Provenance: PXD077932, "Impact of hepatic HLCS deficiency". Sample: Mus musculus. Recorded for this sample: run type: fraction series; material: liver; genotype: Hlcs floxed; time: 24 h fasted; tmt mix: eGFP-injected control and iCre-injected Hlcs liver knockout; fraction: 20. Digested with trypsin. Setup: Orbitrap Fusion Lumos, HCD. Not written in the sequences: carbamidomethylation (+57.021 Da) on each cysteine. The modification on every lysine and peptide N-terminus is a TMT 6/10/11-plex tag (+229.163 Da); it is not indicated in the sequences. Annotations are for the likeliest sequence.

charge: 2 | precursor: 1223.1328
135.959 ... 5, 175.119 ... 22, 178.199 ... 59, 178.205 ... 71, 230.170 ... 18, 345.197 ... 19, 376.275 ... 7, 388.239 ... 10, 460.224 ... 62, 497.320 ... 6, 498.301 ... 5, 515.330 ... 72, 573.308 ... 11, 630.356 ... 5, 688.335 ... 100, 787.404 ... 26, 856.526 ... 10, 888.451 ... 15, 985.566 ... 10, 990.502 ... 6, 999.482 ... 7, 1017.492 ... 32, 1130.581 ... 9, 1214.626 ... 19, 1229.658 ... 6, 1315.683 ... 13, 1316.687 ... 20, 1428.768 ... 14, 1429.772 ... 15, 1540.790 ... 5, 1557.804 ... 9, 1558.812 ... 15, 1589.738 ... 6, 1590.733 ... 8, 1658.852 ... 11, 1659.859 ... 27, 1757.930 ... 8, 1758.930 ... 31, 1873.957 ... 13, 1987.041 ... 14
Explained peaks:
m/z 175.12: y(1)
m/z 515.33: y(4)
m/z 630.36: y(5)
m/z 856.53: y(7)
m/z 985.57: y(8)
m/z 1315.68: y(11)
m/z 1428.77: y(12)
m/z 1557.80: y(13)
m/z 1658.85: y(14)
m/z 1757.93: y(15)
m/z 345.20: b(1)
m/z 460.22: b(2)
m/z 573.31: b(3)
m/z 688.34: b(4)
m/z 787.40: b(5)
m/z 888.45: b(6)
m/z 1017.49: b(7)
m/z 1130.58: b(8)
m/z 1589.74: b(12)
m/z 497.32: y(4)-H2O
m/z 498.30: y(4)-NH3
m/z 1540.79: y(13)-NH3
m/z 999.48: b(7)-H2O
m/z 1214.63: precursor-NH3++
m/z 230.17: cleaved tag
m/z 1316.69: y(11) iso1
m/z 1429.77: y(12) iso1
m/z 1558.81: y(13) iso1
m/z 1590.73: b(12) iso1
Peptide candidates:
1) DDLDVTELSNEELLDQLVR	0.99
Mods: only the fixed ones
Formula: C101[13C]4H174N25[15N]O40
Monoisotopic mass: 2444.2485 Da
Explained intensity: 70%
Cleavages seen: 13 of 18
Taxon: Mus musculus
Neutral mass: 2444.251 Da
Order taken from the database: S9-E11, Q16-V18